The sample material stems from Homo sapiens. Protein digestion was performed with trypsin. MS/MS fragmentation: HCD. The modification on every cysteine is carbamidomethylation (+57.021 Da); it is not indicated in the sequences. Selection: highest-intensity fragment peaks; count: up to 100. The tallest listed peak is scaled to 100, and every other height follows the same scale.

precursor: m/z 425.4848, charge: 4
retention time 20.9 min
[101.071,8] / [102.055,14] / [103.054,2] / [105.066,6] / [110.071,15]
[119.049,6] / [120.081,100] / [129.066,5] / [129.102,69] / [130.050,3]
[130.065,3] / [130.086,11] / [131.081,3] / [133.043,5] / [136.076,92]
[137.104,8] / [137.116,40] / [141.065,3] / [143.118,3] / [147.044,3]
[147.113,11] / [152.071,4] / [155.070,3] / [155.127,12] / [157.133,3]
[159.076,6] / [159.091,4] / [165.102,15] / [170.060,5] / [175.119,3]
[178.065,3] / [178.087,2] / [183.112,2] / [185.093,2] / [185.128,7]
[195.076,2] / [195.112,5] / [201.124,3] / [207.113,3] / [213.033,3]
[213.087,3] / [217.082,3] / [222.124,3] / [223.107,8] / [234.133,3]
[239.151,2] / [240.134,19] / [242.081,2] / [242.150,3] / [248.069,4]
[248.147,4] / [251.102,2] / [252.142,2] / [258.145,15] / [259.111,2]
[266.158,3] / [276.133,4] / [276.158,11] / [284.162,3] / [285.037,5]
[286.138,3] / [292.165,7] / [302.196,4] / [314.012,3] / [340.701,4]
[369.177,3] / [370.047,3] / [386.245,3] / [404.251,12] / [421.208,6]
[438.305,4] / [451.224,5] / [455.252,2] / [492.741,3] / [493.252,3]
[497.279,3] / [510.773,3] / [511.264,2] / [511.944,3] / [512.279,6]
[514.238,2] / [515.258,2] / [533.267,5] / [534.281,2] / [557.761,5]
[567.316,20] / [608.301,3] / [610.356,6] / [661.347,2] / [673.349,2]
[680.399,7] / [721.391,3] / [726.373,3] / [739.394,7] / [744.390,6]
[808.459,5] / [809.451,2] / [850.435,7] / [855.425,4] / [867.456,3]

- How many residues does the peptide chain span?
  It has 14 residues.

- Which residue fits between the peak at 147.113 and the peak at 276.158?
  They sit 129.045 apart, and that matches glutamate (E) (residue mass 129.043).

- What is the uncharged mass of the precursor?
  It is 1697.910 Da, since (m/z − 1.00728) × 4 gives that value.

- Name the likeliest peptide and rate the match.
  #1 FQKEKETGALYKEK - near certain

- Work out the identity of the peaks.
    147.11 y1
  276.16 y2
  404.25 y3
  567.32 y4
  284.16 y4²⁺
  680.40 y5
  340.70 y5²⁺
  808.46 y7
  455.25 y8²⁺
  276.13 b2
  533.27 b4
  129.10 y1-H2O
  130.09 y1-NH3
  258.15 y2-H2O
  386.25 y3-H2O
  510.77 y9-H2O²⁺
  511.26 y9-NH3²⁺
  259.11 b2-NH3
  515.26 b4-H2O
  129.07 int(GA)
  131.08 int(TG-CO)
  141.07 int(TG-H2O)
  157.13 int(AL-CO)
  159.08 int(TG)
  185.13 int(AL)
  242.15 int(GAL)
  292.17 int(YK)
  421.21 int(YKE)
  101.07 Q immonium
  102.06 E immonium
  120.08 F immonium
  136.08 Y immonium

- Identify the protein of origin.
  UDP-glucose:glycoprotein glucosyltransferase 1 (UGGT1, Q9NYU2), residues 1527 to 1540.

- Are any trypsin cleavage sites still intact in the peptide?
  3 missed, following K3, K5 and K12.

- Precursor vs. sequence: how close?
  The deviation from the calculated m/z of 425.4820 is +6.6 ppm.